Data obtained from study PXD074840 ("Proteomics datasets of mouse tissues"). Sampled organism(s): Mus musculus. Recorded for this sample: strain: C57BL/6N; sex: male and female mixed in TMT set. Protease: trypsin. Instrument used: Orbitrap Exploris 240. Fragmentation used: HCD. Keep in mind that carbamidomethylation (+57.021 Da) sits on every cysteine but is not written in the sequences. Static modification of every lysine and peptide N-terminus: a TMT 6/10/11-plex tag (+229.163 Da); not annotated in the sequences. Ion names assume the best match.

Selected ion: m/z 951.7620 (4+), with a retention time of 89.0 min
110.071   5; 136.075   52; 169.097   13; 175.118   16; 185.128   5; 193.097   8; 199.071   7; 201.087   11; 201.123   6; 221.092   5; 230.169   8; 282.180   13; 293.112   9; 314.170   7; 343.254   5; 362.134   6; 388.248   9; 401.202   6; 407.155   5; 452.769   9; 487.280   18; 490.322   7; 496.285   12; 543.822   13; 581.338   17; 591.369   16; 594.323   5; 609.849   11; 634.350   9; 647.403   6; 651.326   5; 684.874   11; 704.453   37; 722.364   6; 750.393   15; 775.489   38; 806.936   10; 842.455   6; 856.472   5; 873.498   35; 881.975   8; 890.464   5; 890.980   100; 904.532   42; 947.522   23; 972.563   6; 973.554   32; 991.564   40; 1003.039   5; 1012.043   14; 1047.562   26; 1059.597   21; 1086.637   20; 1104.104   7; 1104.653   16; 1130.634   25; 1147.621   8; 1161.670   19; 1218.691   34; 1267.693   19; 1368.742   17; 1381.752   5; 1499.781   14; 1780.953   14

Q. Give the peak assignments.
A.
| m/z | ion |
|---|---|
| 110.07 | immonium H |
| 136.08 | immonium Y |
| 169.10 | int(PA) |
| 175.12 | y1 |
| 185.13 | int(LA) |
| 193.10 | int(GY-CO) |
| 201.09 | int(AE) |
| 201.12 | int(SL) |
| 221.09 | int(GY) |
| 230.17 | intact tag |
| 282.18 | int(LPA) |
| 293.11 | int(YE) |
| 314.17 | int(LAE) |
| 343.25 | b1 |
| 401.20 | int(LAES) |
| 407.16 | int(GGYE) |
| 490.32 | b2 |
| 591.37 | b3 |
| 594.32 | y14+++ |
| 634.35 | y9++ |
| 647.40 | y3 |
| 651.33 | int(PAIMTH) |
| 684.87 | y10++ |
| 704.45 | b4 |
| 750.39 | y11++ |
| 775.49 | b5 |
| 806.94 | y12++ |
| 842.46 | y13++ |
| 856.47 | y5-NH3 |
| 873.50 | y5 |
| 881.98 | y14-H2O++ |
| 890.98 | y14++ |
| 904.53 | b6 |
| 947.52 | y15++ |
| 972.56 | y6 |
| 973.55 | b7-H2O |
| 991.56 | b7 |
| 1003.04 | y16-H2O++ |
| 1012.04 | y16++ |
| 1047.56 | y17++ |
| 1059.60 | y7 |
| 1086.64 | b8-H2O |
| 1104.10 | y18++ |
| 1104.65 | b8 |
| 1130.63 | y8 |
| 1147.62 | y19++ |
| 1161.67 | b9 |
| 1218.69 | b10 |
| 1267.69 | y9 |
| 1368.74 | y10 |
| 1381.75 | b11 |
| 1499.78 | y11 |
| 1780.95 | y14 |

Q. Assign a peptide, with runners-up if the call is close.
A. LFTLAESLGGYESLAELPAIMTHASVPEKDR [0.99]

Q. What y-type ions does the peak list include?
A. y1, y3, y5, y6, y7, y8, y9, y10, y11, y12, y13, y14, y15, y16, y17, y18 and y19.

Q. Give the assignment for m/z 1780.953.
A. The m/z 1780.953 peak is y14, meaning the last 14 residues (PAIMTHASVPEKDR), charge 1+.